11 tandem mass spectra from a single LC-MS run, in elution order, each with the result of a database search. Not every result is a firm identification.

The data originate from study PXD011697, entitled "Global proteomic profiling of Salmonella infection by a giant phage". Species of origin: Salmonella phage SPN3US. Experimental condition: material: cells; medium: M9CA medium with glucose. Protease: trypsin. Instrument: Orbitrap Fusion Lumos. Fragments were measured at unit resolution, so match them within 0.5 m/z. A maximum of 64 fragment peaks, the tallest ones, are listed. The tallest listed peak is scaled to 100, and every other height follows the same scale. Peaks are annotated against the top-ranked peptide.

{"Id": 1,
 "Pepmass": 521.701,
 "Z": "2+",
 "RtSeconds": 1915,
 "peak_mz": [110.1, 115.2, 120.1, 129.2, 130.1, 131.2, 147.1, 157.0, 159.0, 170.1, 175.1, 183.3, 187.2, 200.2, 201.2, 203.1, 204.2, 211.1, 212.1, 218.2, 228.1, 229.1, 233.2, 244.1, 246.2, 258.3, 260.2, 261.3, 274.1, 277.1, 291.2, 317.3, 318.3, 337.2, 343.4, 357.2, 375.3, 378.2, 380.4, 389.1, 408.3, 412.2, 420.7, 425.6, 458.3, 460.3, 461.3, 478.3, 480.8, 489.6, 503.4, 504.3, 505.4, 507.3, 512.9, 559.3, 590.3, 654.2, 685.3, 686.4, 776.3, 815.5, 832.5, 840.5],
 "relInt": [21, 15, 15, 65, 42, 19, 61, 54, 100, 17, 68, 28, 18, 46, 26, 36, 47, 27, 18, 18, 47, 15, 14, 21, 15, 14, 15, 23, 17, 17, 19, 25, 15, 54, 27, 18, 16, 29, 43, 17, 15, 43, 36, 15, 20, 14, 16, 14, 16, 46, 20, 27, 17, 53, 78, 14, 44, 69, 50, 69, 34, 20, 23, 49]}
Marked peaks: 147.1 y1 +K, 218.2 y2 +A, 378.2 y3 +C[+57.0215], 507.3 y4 +E, 654.2 y5 +M[+15.9949], 840.5 y6 +W, 420.7 y6++, 478.3 y7++ +D, 203.1 b2 +SD, 389.1 b3 +W, 129.2 y1-H2O, 200.2 y2-H2O, 175.1 a2, 512.9 precursor-H2O++, 159.0 immonium W
Putative IDs:
- SDWM[+15.9949]EC[+57.0215]AK, almost certain
Mods: oxidation on M4 and carbamidomethylation on C6
Theoretical neutral mass: 1041.3896 Da
Bonds covered: 7 of 7
Measured neutral mass: 1041.387 Da
Stretches of unproven order: none

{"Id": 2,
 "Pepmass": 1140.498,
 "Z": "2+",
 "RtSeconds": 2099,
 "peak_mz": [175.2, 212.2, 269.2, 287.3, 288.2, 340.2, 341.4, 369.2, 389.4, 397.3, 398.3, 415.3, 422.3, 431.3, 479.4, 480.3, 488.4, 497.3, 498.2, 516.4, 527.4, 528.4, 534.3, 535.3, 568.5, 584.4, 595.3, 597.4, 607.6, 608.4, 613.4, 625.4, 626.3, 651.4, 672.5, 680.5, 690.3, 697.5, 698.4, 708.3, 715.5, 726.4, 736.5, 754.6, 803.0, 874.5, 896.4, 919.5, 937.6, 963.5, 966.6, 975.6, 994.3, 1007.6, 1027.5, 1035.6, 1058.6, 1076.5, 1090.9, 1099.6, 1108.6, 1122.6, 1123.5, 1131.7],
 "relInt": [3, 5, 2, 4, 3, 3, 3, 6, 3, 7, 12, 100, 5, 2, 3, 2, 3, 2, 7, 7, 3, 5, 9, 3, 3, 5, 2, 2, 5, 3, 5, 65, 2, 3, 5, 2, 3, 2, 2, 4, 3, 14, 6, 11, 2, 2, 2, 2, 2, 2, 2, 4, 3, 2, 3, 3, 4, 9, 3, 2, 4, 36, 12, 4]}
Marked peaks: 175.2 y1 +R, 431.3 y4 +NAA, 568.5 y5 +H, 715.5 y6 +M[+15.9949], 690.3 b6, 963.5 b9 +SDA, 1076.5 b10 +I, 874.5 b8-H2O, 1058.6 b10-H2O, 397.3 a4
Putative IDs:
- EHGTQHSDAILTC[+57.0215]DM[+15.9949]HNAAR, highly likely
Mods: carbamidomethylation on C13 and oxidation on M15
Theoretical neutral mass: 2278.9808 Da
Bonds covered: 7 of 19
Measured neutral mass: 2278.981 Da
Stretches of unproven order: E1-H6, S7-A9, L11-D14, N17-A19

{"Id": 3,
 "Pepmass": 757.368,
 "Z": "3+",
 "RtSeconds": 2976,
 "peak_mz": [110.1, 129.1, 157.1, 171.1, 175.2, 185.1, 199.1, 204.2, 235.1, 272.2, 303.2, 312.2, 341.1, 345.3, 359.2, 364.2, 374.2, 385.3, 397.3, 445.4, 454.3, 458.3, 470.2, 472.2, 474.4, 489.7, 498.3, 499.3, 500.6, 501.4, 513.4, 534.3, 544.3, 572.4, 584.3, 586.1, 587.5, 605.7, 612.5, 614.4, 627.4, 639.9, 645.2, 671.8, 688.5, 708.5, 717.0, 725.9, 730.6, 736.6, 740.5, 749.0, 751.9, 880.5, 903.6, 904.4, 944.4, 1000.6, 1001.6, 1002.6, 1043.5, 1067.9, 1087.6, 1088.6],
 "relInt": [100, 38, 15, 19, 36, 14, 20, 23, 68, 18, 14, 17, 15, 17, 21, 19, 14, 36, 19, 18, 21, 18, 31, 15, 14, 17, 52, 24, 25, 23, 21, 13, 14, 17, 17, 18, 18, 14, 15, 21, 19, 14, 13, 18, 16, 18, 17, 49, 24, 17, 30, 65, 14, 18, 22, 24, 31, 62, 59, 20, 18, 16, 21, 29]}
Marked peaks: 175.2 y1 +R, 345.3 y3 +AV, 474.4 y4 +E, 587.5 y5 +I, 688.5 y6 +T, 903.6 y9 +GGT, 1000.6 y10 +P, 1087.6 y11 +S, 544.3 y11++, 235.1 b2 +HP, 534.3 b5 +GEL, 157.1 y1-H2O, 110.1 immonium H
Putative IDs:
- HPGELKDM[+15.9949]VC[+57.0215]SPGGTTIEAVR, almost certain
Mods: oxidation on M8 and carbamidomethylation on C10
Theoretical neutral mass: 2269.0831 Da
Bonds covered: 10 of 20
Measured neutral mass: 2269.082 Da
Stretches of unproven order: H1-P2, G3-L5, K6-C10, G13-T15, A19-V20

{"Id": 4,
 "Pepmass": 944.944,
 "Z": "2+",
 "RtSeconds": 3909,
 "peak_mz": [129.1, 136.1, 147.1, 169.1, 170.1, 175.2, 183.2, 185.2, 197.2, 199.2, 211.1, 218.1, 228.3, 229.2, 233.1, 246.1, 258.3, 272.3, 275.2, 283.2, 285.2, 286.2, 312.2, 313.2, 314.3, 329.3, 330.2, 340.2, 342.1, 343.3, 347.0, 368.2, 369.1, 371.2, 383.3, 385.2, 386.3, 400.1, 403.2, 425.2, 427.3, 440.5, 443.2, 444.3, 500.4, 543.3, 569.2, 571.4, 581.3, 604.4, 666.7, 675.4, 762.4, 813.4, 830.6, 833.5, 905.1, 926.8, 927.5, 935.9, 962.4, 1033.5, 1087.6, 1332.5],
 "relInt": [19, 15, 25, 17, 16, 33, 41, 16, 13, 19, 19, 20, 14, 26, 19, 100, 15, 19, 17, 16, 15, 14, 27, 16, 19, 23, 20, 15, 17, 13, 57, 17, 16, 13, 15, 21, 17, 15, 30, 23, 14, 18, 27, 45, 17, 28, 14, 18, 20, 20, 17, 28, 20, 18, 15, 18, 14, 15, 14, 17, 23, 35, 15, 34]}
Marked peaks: 147.1 y1 +K, 604.4 y5, 675.4 y6 +A, 762.4 y7 +S, 833.5 y8 +A, 962.4 y9 +E, 1033.5 y10 +A, 1332.5 y13 +PAM, 246.1 b2 +NM, 347.0 b3 +T, 444.3 b4 +P, 927.5 b9, 129.1 y1-H2O, 229.2 b2-NH3, 218.1 a2, 935.9 precursor-H2O++
Putative IDs:
- NMTPLPAMAEASANVDEK, almost certain
Mods: none
Theoretical neutral mass: 1887.8706 Da
Bonds covered: 11 of 17
Measured neutral mass: 1887.873 Da
Stretches of unproven order: N1-M2, P6-M8, N14-E17

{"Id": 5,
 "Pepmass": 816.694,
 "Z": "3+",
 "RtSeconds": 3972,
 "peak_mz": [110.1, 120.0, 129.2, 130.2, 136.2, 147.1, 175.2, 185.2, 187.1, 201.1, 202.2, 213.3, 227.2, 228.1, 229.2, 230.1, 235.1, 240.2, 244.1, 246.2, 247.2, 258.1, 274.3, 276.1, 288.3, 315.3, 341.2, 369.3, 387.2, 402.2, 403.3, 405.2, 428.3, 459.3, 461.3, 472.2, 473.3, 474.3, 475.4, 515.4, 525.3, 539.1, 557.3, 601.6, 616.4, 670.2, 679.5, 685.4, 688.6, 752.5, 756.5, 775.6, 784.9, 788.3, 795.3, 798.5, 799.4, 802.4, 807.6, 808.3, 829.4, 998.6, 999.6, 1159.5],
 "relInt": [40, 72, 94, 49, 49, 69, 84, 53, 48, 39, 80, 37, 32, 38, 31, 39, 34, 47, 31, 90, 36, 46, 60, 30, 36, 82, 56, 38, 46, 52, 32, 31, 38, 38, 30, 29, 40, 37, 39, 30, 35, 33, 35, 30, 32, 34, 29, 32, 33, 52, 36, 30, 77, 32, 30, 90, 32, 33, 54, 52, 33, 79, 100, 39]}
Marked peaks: 175.2 y1 +R, 756.5 y13++, 258.1 b2 +EQ, 405.2 b3 +M[+15.9949], 230.1 a2, 110.1 immonium H, 120.0 immonium F
Putative IDs:
- EQM[+15.9949]EQQFSSNFFGAHQLTM[+15.9949]R, highly likely
Mods: oxidation on M3 and oxidation on M19
Theoretical neutral mass: 2447.0634 Da
Bonds covered: 4 of 19
Measured neutral mass: 2447.060 Da
Stretches of unproven order: E1-Q2, E4-F7, S8-M19

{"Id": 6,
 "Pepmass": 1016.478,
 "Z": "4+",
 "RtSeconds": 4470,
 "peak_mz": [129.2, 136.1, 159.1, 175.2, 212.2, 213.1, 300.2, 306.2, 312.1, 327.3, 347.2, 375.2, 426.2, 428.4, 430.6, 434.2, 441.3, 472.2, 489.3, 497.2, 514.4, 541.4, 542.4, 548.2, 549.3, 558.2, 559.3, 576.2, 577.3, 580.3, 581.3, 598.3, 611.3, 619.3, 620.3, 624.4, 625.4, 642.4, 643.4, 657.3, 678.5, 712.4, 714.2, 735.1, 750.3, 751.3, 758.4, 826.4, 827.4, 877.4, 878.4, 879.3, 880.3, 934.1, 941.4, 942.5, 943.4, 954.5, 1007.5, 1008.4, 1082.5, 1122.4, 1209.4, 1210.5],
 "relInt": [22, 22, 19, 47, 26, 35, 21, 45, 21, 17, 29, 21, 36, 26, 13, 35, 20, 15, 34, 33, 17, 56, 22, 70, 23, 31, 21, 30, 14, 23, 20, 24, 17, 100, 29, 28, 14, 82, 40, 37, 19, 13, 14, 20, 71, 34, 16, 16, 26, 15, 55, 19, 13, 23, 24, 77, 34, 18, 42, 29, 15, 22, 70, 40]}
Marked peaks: 175.2 y1 +R, 306.2 y2 +M, 434.2 y3 +Q, 548.2 y4 +N, 619.3 y5 +A, 750.3 y6 +M, 878.4 y7 +Q, 1007.5 y8 +E, 1122.4 y9 +D, 1209.4 y10 +S, 942.5 y17++, 428.4 b3 +KLW, 541.4 b4 +L, 642.4 b5 +T, 826.4 b7 +PS, 954.5 b8 +Q, 678.5 b12++, 735.1 b13++ +I, 624.4 b5-H2O, 136.1 immonium Y, 159.1 immonium W, 542.4 b4 isotope, 549.3 y4 isotope, 620.3 y5 isotope, 643.4 b5 isotope, 751.3 y6 isotope, 879.3 y7 isotope, 1008.4 y8 isotope, 1210.5 y10 isotope
Putative IDs:
- KLWLTPSQQTDGINPDVNATPGGYNSVSDEQMANQMR, almost certain
Mods: none
Theoretical neutral mass: 4061.8847 Da
Bonds covered: 18 of 36
Measured neutral mass: 4061.883 Da
Stretches of unproven order: K1-W3, P6-S7, Q9-G12, N14-T20, P21-V27

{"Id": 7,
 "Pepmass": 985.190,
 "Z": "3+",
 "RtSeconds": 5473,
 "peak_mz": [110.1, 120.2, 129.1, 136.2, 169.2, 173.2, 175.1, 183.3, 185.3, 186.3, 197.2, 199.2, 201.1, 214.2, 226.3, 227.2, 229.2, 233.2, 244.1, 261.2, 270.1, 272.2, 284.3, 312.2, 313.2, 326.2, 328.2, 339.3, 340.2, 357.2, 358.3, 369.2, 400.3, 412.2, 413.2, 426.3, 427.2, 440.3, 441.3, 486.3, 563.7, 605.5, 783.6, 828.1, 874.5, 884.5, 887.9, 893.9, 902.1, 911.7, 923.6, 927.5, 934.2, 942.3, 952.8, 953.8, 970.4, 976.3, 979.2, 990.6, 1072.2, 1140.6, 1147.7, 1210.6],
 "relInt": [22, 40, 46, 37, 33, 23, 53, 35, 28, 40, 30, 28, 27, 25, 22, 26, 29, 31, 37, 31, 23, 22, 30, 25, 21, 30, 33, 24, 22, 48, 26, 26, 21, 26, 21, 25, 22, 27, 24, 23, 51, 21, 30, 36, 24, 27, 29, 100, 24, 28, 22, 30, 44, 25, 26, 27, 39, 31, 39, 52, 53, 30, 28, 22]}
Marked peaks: 175.1 y1 +R, 970.4 y9, 828.1 y16++, 884.5 y17++ +I, 934.2 y18++ +V, 990.6 y19++ +L, 1072.2 y20++ +Y, 1140.6 y21++ +H, 893.9 y25+++ or b25+++, 927.5 b26+++ or y26+++, 979.2 precursor-H2O+++, 110.1 immonium H, 136.2 immonium Y
Putative IDs:
- [+42.0106]-MTPSSQHYLVITALGADRPGIVNTITR, highly likely
Mods: acetylation on the N-terminus
Theoretical neutral mass: 2952.5491 Da
Bonds covered: 8 of 26
Measured neutral mass: 2952.548 Da
Stretches of unproven order: M1-Q6, T12-R18, P19-T26

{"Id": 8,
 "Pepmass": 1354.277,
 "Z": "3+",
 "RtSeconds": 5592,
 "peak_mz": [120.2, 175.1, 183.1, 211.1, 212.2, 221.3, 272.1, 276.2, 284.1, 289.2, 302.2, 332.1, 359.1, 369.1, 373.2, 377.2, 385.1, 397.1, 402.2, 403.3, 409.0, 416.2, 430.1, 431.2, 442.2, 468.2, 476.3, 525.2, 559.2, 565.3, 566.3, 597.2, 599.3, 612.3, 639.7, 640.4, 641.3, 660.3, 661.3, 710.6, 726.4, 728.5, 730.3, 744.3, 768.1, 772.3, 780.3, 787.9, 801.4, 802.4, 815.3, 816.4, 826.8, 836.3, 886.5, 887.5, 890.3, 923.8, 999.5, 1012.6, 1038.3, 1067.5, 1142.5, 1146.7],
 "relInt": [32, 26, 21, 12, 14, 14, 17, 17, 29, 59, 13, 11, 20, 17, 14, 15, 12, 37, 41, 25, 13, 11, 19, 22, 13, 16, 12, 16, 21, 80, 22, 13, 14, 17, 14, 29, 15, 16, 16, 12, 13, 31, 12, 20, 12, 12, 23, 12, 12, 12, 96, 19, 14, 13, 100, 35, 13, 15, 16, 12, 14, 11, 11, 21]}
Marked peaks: 175.1 y1 +R, 289.2 y2 +N, 402.2 y3 +I, 565.3 y4 +Y, 728.5 y5 +Y, 815.3 y6 +S, 886.5 y7 +A, 999.5 y8 +I, 302.2 b3 +EAT, 272.1 y2-NH3, 385.1 y3-NH3, 183.1 b2-H2O, 284.1 b3-H2O, 431.2 b4-H2O, 559.2 b5-H2O, 660.3 b6-H2O, 890.3 b8-H2O, 120.2 immonium F, 566.3 y4 isotope, 816.4 y6 isotope, 887.5 y7 isotope
Putative IDs:
- EATFQTTEPTRDEFPLGEAGDVM[+15.9949]FNDM[+15.9949]IASYYINR, highly likely
Mods: oxidation on M23 and oxidation on M27
Theoretical neutral mass: 4059.8143 Da
Bonds covered: 9 of 34
Measured neutral mass: 4059.809 Da
Stretches of unproven order: E1-T3, F4-M27

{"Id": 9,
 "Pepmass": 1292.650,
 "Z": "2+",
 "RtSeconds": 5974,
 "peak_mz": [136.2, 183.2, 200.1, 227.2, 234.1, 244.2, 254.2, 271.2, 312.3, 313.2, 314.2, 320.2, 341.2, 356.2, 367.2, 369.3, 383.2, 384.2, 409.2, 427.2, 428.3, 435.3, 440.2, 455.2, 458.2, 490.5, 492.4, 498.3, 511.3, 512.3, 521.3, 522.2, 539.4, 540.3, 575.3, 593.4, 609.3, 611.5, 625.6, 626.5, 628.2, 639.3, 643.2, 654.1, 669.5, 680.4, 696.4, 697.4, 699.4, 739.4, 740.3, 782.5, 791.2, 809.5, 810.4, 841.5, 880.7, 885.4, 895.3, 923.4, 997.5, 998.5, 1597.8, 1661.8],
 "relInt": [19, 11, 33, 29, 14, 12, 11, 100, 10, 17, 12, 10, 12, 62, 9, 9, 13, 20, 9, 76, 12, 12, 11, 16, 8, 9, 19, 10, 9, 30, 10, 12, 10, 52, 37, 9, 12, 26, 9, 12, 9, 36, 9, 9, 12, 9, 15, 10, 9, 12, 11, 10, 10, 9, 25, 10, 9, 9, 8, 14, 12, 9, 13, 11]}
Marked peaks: 492.4 y4, 639.3 y5 +M[+15.9949], 885.4 y7 +MD, 998.5 y8 +L, 1661.8 y14, 200.1 b2 +AQ, 271.2 b3 +A, 384.2 b4 +L, 739.4 b7 +PEE, 810.4 b8 +A, 923.4 b9 +L, 320.2 y2-H2O, 183.2 b2-NH3, 254.2 b3-NH3, 367.2 b4-NH3, 593.4 b6-NH3, 782.5 a8, 136.2 immonium Y
Putative IDs:
- AQALPEEALPEPLLNLMDM[+15.9949]PGYR, highly likely
- AQALPEEALPEPLLNLM[+15.9949]DMPGYR, less likely
Mods: oxidation on M19
Theoretical neutral mass: 2583.2713 Da
Bonds covered: 10 of 22
Measured neutral mass: 2583.285 Da
Stretches of unproven order: A1-Q2, P5-E7, P10-N15, M17-D18, P20-R23

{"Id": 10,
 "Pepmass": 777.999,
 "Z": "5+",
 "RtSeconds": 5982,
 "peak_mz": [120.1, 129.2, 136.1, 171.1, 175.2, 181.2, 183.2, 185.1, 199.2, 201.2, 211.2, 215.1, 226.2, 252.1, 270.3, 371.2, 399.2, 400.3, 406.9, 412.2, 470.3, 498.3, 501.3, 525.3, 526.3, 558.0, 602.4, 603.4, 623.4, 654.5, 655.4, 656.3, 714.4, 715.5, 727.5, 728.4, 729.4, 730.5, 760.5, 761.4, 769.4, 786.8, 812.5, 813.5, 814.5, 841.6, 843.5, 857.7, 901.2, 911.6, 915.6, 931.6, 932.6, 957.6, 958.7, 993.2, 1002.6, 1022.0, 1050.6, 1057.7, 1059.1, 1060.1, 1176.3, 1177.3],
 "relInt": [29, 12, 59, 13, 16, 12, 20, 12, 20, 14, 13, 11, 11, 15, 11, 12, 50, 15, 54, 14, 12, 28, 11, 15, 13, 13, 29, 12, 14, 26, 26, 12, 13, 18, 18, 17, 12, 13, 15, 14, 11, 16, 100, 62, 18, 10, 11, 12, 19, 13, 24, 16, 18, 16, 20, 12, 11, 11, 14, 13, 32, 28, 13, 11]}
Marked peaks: 175.2 y1 +R, 501.3 y4 +NLV, 602.4 y5 +T, 715.5 y6 +L, 812.5 y7 +P, 406.9 y7++, 911.6 y8 +V, 857.7 b15++, 958.7 b17++ +DS, 1059.1 b19++ +SN, 1176.3 b21++ +YA, 201.2 b2-H2O, 120.1 immonium F, 136.1 immonium Y, 603.4 y5 isotope, 813.5 y7 isotope
Putative IDs:
- FAGDLFHTRPLEEEADSSNYALIPTAEVPLTNLVR, highly likely
Mods: none
Theoretical neutral mass: 3884.9585 Da
Bonds covered: 10 of 34
Measured neutral mass: 3884.959 Da
Stretches of unproven order: F1-A15, D16-S17, S18-N19, Y20-A21, L22-E27, N32-V34

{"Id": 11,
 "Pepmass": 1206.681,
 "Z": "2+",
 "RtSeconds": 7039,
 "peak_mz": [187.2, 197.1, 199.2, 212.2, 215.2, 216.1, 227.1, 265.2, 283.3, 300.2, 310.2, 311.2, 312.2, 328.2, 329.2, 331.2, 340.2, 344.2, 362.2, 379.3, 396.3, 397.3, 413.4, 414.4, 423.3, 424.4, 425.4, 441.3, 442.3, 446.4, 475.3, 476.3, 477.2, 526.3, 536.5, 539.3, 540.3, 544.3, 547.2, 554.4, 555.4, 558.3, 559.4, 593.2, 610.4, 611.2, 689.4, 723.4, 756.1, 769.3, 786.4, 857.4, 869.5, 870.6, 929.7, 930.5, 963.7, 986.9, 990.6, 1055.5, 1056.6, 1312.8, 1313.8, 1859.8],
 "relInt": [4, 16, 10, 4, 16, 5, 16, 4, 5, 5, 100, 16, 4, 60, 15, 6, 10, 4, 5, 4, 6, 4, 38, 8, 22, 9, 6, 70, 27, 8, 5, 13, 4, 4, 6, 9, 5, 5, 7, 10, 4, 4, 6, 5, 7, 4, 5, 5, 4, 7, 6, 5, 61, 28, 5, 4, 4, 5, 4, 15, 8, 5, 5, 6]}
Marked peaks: 331.2 y3 +AIK, 446.4 y4 +D, 559.4 y5 +L, 869.5 y8 +PNV, 1055.5 y9 +W, 1312.8 y12 +GSL, 215.2 b2 +IT, 328.2 b3 +L, 441.3 b4 +I, 554.4 b5 +I, 197.1 b2-H2O, 310.2 b3-H2O, 423.3 b4-H2O, 536.5 b5-H2O, 187.2 a2, 300.2 a3, 413.4 a4, 526.3 a5, 442.3 b4 isotope, 555.4 b5 isotope, 870.6 y8 isotope, 1056.6 y9 isotope
Putative IDs:
- ITLIIPTYNAGSLWPNVLDAIK, about even
- ITLIIPTYNAGSIWPNVLDAIK, about even
Measured neutral mass: 2411.347 Da